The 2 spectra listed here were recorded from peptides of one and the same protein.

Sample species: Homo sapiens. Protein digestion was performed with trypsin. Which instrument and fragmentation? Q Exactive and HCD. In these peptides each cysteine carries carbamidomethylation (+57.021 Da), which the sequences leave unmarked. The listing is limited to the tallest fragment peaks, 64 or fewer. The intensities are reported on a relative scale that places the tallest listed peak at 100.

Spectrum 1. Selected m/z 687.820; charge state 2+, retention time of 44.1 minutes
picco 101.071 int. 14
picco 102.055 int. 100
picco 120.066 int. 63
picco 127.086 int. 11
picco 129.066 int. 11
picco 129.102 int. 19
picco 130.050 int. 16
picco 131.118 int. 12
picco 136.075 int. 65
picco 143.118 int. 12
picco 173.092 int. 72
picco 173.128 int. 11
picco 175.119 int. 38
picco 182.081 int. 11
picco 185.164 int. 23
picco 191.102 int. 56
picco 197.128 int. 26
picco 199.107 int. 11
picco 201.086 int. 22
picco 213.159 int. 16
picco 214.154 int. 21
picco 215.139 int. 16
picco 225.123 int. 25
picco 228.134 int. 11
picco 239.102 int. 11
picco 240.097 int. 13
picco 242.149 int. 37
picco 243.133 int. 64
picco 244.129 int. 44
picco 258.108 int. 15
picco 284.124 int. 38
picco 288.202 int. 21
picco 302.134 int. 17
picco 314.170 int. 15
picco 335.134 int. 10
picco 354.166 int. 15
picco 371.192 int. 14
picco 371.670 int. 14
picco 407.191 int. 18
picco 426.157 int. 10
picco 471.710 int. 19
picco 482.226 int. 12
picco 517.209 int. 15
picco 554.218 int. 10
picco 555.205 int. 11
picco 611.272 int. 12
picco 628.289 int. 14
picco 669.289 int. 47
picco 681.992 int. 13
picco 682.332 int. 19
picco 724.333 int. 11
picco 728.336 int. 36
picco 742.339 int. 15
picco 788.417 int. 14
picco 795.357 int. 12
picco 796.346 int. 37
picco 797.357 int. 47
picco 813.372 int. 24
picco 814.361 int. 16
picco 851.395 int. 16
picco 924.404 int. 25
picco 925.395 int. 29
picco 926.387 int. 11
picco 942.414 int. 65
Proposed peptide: QLEQENAELEAT, probability 99%
Fragment ions: y1-H2O 102.055, y2-H2O 173.092, b8 942.414, internal LE 243.133, y1 120.066, y2 191.102, b2 242.149, b7-NH3 796.346, b8-NH3 925.395, b8-H2O 924.404, b2-NH3 225.123, b7 813.372, internal AE 201.086, a2 214.154, y3-H2O 302.134, internal LE-CO 215.139, internal AEL 314.170, internal EQ 258.108, b3-NH3 354.166, b6 742.339, b3 371.192, a1 101.071, b5 628.289, internal EQ-H2O 240.097, b4-NH3 482.226, b7-H2O 795.357, b5-NH3 611.272

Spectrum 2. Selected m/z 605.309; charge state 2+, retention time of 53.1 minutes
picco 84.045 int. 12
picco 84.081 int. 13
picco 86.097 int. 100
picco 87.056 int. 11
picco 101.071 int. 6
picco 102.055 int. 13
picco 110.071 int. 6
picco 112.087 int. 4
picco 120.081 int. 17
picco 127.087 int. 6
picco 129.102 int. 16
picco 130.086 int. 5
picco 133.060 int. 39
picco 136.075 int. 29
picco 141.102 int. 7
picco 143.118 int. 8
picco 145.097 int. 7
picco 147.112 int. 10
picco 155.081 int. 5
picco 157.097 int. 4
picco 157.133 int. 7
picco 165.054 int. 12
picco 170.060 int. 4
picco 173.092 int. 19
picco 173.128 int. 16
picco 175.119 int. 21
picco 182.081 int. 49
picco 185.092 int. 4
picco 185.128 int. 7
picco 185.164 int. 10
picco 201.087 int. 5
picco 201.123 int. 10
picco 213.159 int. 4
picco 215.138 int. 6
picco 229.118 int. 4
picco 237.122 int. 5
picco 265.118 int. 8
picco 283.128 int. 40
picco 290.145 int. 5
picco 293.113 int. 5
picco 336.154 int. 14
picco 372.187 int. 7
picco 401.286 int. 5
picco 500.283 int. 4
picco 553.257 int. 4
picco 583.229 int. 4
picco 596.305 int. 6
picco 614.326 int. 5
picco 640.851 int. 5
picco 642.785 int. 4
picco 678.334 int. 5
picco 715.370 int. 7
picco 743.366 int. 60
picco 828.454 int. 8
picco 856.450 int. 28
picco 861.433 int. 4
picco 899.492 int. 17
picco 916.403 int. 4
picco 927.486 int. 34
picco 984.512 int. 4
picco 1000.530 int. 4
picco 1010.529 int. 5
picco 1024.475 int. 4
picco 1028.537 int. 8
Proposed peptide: TRLENEIATY, probability 99%
Fragment ions: L/I immonium 86.097, b6 743.366, y1 182.081, y2 283.128, b8 927.486, Y immonium 136.075, b7 856.450, internal AT 173.092, a8 899.492, y3-H2O 336.154, E immonium 102.055, E-H2O immonium 84.045, N immonium 87.056, a7 828.454, b9 1028.537, y2-H2O 265.118, internal AT-CO 145.097, a6 715.370, internal IA-CO 157.133, internal IA 185.128, b6 2+ 372.187, p-H2O 2+ 596.305, b5 614.326, internal AT-H2O 155.081, b9-H2O 1010.529, b4 500.283, R-NH3 immonium 112.087

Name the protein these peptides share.
Keratin, type I cuticular Ha8 (KRT38, O76015).

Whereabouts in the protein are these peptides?
QLEQENAELEAT (124-135), TRLENEIATY (395-404).

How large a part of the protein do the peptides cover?
Coverage by residue: 22 of 456 (5%).